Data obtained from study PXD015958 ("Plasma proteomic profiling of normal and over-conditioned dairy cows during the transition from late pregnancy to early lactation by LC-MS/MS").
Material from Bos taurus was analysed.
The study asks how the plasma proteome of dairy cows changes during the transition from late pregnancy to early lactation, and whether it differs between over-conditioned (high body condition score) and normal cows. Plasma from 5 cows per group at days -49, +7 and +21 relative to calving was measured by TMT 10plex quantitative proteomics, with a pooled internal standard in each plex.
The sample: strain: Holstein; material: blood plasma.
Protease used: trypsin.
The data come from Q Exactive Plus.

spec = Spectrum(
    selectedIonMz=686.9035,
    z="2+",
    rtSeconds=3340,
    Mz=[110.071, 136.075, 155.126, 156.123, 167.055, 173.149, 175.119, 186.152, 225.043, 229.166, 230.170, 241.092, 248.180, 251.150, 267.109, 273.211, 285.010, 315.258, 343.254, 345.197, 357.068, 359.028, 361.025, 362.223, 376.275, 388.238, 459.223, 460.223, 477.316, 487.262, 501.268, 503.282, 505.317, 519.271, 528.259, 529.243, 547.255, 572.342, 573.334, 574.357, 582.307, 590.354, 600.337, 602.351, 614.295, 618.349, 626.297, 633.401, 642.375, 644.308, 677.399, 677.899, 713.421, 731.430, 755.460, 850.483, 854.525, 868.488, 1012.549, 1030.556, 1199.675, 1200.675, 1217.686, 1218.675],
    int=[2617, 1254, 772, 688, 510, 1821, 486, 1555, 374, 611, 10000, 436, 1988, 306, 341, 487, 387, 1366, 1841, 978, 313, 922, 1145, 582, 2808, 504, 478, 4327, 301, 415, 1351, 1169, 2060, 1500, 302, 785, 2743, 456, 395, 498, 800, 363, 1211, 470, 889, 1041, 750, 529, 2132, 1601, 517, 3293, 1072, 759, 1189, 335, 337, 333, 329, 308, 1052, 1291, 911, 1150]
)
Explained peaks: -
Sequence: not identified
Precursor neutral mass: 1371.792 Da